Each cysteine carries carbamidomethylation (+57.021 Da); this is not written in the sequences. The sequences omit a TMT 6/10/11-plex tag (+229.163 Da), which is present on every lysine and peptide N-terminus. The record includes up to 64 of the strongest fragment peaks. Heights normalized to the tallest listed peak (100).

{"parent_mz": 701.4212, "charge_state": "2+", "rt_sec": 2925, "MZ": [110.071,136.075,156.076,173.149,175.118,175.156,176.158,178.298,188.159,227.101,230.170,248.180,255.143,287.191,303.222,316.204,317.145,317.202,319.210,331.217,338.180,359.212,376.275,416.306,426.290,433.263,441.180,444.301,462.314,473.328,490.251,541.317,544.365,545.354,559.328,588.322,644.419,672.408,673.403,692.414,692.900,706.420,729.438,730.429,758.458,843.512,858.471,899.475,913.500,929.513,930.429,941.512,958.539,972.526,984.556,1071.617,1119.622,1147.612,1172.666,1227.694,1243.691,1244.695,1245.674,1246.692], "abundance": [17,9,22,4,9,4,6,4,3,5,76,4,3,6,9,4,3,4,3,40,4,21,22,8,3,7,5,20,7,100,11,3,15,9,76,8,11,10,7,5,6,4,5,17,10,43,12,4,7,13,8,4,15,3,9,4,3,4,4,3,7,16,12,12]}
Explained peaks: {"230.170": "cleaved tag", "303.222": "a1", "331.217": "b1", "376.275": "y1", "416.306": "a2", "426.290": "b2-H2O", "444.301": "b2", "473.328": "y2", "541.317": "b3-H2O", "544.365": "y3", "559.328": "b3", "644.419": "a4", "672.408": "b4", "673.403": "y4", "692.414": "precursor-H2O^2", "729.438": "b5", "730.429": "y5", "843.512": "y6", "858.471": "b6", "929.513": "b7", "941.512": "y7-NH3", "958.539": "y7", "1071.617": "y8"}
Putative IDs:
  TIDIGEAPK 99%
Modified residues: only the fixed ones; Error: -0.2 ppm; Matched intensity: 64%; Bonds covered: 8 of 8; Measured neutral mass: 1400.828 Da; Residues whose order the peaks leave open: none

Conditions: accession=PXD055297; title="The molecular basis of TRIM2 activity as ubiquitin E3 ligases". Species in the dataset: Homo sapiens and Mus musculus. Sample conditions: method: TMT isobaric labelling, high pH reversed-phase fractionation, nanoLC-MS/MS DDA; fraction: fraction 10. enzyme=trypsin. Fragmentation | HCD.